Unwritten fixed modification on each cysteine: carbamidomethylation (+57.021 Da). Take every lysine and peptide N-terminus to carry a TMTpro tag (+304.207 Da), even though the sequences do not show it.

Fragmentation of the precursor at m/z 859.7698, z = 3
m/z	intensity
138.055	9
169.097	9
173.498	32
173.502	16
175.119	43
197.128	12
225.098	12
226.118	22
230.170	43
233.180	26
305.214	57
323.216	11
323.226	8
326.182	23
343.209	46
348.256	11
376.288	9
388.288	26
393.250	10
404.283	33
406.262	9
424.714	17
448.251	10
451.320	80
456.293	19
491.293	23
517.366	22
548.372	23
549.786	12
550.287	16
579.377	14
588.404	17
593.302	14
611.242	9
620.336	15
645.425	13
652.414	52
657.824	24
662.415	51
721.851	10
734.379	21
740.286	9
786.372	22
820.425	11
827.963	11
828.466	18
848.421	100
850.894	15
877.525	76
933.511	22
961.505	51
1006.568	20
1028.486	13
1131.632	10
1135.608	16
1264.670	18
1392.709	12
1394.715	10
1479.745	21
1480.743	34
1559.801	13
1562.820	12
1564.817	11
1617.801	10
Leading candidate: WENNIHSEQEEPQPVLPAR - 99%
PTMs: only the fixed ones | Molecular formula: C107[13C]7H174N30[15N]2O36 | Calculated mass: 2576.2944 Da | Precursor error: -2.6 ppm | Explained intensity: 56% | Bond coverage: 15 of 18 | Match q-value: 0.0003 | Source protein: Transmembrane protein 132B (Tmem132b, A0A0G2K3D9) | Location: 241-259 | Neutral mass: 2576.288 Da | Stretches of unproven order: P12-Q13, P14-V15, P17-A18
Labelled peaks:
138.055	9	unknown
169.097	9	int PA
173.498	32	unknown
173.502	16	unknown
175.119	43	y1
197.128	12	int PV
225.098	12	int HS
226.118	22	int PQ
230.170	43	unknown
233.180	26	unknown
305.214	57	intact tag
323.216	11	unknown
323.226	8	unknown
326.182	23	y3-NH3
343.209	46	y3
348.256	11	unknown
376.288	9	unknown
388.288	26	unknown
393.250	10	unknown
404.283	33	unknown
406.262	9	unknown
424.714	17	unknown
448.251	10	unknown
451.320	80	unknown
456.293	19	y4
491.293	23	b1
517.366	22	unknown
548.372	23	unknown
549.786	12	b6 2+
550.287	16	unknown
579.377	14	unknown
588.404	17	unknown
593.302	14	b7 2+
611.242	9	unknown
620.336	15	b2
645.425	13	unknown
652.414	52	y6
657.824	24	b8 2+
662.415	51	unknown
721.851	10	b9 2+
734.379	21	b3
740.286	9	unknown
786.372	22	b10 2+
820.425	11	a4
827.963	11	unknown
828.466	18	unknown
848.421	100	b4
850.894	15	b11 2+
877.525	76	y8
933.511	22	a5
961.505	51	b5
1006.568	20	y9
1028.486	13	unknown
1131.632	10	unknown
1135.608	16	y10
1264.670	18	unknown
1392.709	12	y12
1394.715	10	unknown
1479.745	21	y13
1480.743	34	y13 iso1
1559.801	13	unknown
1562.820	12	unknown
1564.817	11	unknown
1617.801	10	unknown

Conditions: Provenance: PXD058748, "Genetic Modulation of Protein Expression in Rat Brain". Sampled organism(s): Rattus norvegicus. Recorded for this sample: material: whole brain. The proteins underwent trypsin digestion. Note that the data were acquired on Orbitrap Fusion with HCD fragmentation.